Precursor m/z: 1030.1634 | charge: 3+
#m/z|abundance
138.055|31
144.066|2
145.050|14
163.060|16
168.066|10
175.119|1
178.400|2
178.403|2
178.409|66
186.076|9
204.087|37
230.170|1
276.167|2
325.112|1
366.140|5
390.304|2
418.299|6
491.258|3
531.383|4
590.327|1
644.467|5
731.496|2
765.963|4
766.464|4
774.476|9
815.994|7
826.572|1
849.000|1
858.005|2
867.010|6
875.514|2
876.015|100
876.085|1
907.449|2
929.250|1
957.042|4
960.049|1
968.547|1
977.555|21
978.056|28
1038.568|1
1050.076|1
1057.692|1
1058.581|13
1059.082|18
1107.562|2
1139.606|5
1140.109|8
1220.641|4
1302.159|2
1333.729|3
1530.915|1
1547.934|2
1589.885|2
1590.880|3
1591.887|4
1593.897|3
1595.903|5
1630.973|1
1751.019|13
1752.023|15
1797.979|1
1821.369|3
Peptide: (tmtpro)-LLLSIN(HexNAc2Hex7)VTNTR, 90%
Mods: a TMTpro tag on the N-terminus and an N-glycan of composition HexNAc2Hex7 on N6
Calculated mass: 3087.4652 Da
Cleavages seen: 8 of 10
Source protein: Integrin alpha-3 (ITGA3, P26006)
Residues: 651-661
Species: Homo sapiens
Precursor neutral mass: 3087.468 Da
Order not shown by the fragments: I5-N6, T8-N9
Explained peaks: 138.055 is HexNAc fragment oxonium | 144.066 is HexNAc fragment oxonium | 168.066 is HexNAc-2H2O oxonium | 175.119 is y1 | 186.076 is HexNAc-H2O oxonium | 204.087 is HexNAc oxonium | 276.167 is y2 | 366.140 is HexHexNAc oxonium | 390.304 is a1 | 418.299 is b1 | 491.258 is y4 | 531.383 is b2 | 590.327 is y5 | 644.467 is b3 | 731.496 is b4 | 774.476 is Y0++ | 826.572 is b5-H2O | 876.015 is Y1++ | 977.555 is Y2++ | 978.056 is Y2++ M+1 | 1057.692 is b7 | 1058.581 is Y3++ | 1059.082 is Y3++ M+1 | 1139.606 is Y4++ | 1140.109 is Y4++ M+1 | 1220.641 is Y5++ | 1547.934 is Y0 | 1751.019 is Y1 | 1752.023 is Y1 M+1

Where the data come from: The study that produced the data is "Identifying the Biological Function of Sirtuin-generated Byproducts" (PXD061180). Species sampled: Homo sapiens. Experimental condition: strain: HCT116; material: cell lysate; extract: soluble fraction after 48-58 °C heat gradient; multiplexed treatments: water control, O-acetyl-ADP-ribose, ADP-ribose, nicotinamide, NAD, AMP (1 mM each). Digest: trypsin. Precursors were fragmented using HCD; instrument: Orbitrap Fusion Lumos.